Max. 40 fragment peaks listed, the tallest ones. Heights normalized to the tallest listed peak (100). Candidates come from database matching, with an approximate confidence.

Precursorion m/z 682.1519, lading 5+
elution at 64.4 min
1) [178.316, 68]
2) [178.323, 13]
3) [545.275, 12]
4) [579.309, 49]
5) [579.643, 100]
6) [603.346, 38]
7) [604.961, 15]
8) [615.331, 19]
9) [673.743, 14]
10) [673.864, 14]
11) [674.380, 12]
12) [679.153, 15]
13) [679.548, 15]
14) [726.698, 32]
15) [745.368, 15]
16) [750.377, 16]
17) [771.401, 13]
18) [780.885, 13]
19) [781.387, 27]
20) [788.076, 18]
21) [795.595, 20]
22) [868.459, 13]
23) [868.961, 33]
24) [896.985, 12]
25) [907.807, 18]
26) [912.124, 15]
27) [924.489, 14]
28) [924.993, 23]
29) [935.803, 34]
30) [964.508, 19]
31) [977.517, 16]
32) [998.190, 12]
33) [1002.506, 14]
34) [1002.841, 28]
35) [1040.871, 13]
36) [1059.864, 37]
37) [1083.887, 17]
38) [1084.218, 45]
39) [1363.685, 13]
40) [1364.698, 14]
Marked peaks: 545.275 y16³⁺, 726.698 y22³⁺, 750.377 y23³⁺ +A, 788.076 y24³⁺ +I, 745.368 z14²⁺, 780.885 z15²⁺ +A, 912.124 z28³⁺, 935.803 z29³⁺ +A, 1002.506 z31³⁺ +TV, 603.346 c6, 674.380 c7 +A, 924.489 c20²⁺, 771.401 c25³⁺, 1040.871 c33³⁺, 1083.887 c34³⁺ +E, 924.993 c20²⁺ 13C, 1002.841 z31³⁺ 13C, 1084.218 c34³⁺ 13C
Leading candidate: LTNGTVAAGM[+15.9949]IIAPPVGHGGAAQHGSLAHVATEER (good)
Modified residues: oxidation on M10
Mass error: +0.6 ppm
Matched intensity: 40%
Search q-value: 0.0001
Observed mass: 3405.723 Da

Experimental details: Sample conditions: organism: Homo sapiens; method: Orbitrap Fusion Lumos, trypsin digest, EThcD. Peptides were produced with trypsin as the protease. Tandem mass spectra were obtained by EThcD.